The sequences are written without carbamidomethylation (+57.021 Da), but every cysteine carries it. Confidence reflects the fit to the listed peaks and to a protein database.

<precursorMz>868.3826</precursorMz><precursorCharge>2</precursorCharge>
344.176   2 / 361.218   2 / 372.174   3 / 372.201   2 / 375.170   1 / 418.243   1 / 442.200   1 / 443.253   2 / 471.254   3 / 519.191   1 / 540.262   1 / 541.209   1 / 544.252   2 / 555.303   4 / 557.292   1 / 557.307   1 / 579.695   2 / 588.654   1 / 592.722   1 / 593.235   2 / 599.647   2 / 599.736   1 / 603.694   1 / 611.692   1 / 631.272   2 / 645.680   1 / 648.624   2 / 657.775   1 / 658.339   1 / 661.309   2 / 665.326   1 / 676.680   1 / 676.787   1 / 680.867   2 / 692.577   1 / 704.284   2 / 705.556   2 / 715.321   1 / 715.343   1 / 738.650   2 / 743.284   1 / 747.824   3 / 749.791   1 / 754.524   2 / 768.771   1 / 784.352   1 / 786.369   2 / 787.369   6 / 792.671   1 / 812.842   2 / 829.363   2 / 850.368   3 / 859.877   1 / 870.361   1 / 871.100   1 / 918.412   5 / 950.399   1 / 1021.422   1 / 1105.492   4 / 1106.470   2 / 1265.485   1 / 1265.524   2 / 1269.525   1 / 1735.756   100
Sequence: LEEVCSTMACHGSVR 90%
PTMs: only the fixed ones | Mass error: +1.1 ppm | Share of listed intensity explained: 62% | Bonds covered: 8 of 14 | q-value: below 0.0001 | Taxon: Caulobacter vibrioides | Measured neutral mass: 1734.751 Da
Labelled peaks: 361.22 -> y3 +SVR | 418.24 -> y4 +G | 555.30 -> y5 +H | 715.32 -> y6 +C | 786.37 -> y7 +A | 1105.49 -> y10 +STM | 1265.52 -> y11 +C | 372.17 -> b3 +LEE | 471.25 -> b4 +V | 631.27 -> b5 +C | 950.40 -> b8 +STM | 1021.42 -> b9 +A | 544.25 -> y10-H2O++ | 344.18 -> a3 | 443.25 -> a4 | 859.88 -> p-NH3++ | 1735.76 -> p

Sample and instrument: Source species: Caulobacter vibrioides NA1000. Digestion: trypsin. The mass spectrometer was timsTOF Pro.